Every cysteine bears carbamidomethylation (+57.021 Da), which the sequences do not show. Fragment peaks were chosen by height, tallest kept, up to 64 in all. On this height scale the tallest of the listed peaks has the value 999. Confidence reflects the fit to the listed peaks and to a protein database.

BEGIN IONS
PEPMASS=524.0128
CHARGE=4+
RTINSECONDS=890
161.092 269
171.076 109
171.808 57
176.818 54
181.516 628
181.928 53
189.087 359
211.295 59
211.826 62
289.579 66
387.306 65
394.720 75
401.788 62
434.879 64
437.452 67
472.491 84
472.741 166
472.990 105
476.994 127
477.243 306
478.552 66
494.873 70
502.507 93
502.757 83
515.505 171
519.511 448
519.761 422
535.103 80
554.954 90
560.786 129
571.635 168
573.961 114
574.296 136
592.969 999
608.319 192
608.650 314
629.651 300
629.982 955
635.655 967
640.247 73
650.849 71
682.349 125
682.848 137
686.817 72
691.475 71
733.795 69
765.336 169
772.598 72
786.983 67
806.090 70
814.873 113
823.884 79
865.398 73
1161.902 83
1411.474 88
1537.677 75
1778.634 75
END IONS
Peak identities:
560.786: y9(2+)
682.349: y12(2+) +GSV
554.954: y16(3+)
573.961: y17(3+) +G
592.969: y18(3+) +G
635.655: y19(3+) +Q
476.994: y19(4+)
189.087: b2 +ST
171.076: b2-18
161.092: a2
519.511: parent-18(4+)
519.761: parent-17(4+)
574.296: y17(3+) M+1
682.848: y12(2+) M+1
Ranking:
1. STQGGGGGKGSVAM(+15.99)EREEVIK | 90%
Modifications: oxidation on M14; Formula: C84H145N27O33S; Monoisotopic mass: 2092.0219 Da; Cleavages seen: 6 of 20; Taxon: Chlamydomonas reinhardtii; Precursor neutral mass: 2092.022 Da; Order taken from the database: S1-T2, G6-K9, G10-V12, A13-K21

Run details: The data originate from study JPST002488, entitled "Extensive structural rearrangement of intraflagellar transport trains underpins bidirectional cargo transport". Material from Chlamydomonas reinhardtii was analysed. The study determines the structure of retrograde intraflagellar transport trains in Chlamydomonas cilia using cryo-electron tomography and in situ cross-linking mass spectrometry. Cilia from a temperature-sensitive dynein-2 mutant, shifted to the restrictive temperature to enrich retrograde trains, were cross-linked with DSSO during deciliation. Size-exclusion fractions of the digest were analysed by LC-MS in two independent preparations. Sample conditions: strain: CC-4422 (dhc1b-3, mt+); genotype: dhc1b-3 temperature-sensitive dynein-2 heavy chain mutant; material: cilia; treatment: 34 °C for 10 hours, in situ DSSO cross-linking; medium: Tris-acetate-phosphate (TAP); extract: DSSO cross-linked peptides, size exclusion chromatography fraction; fraction: SEC C4. Digestion was done with trypsin. The measurements were made on Orbitrap Eclipse.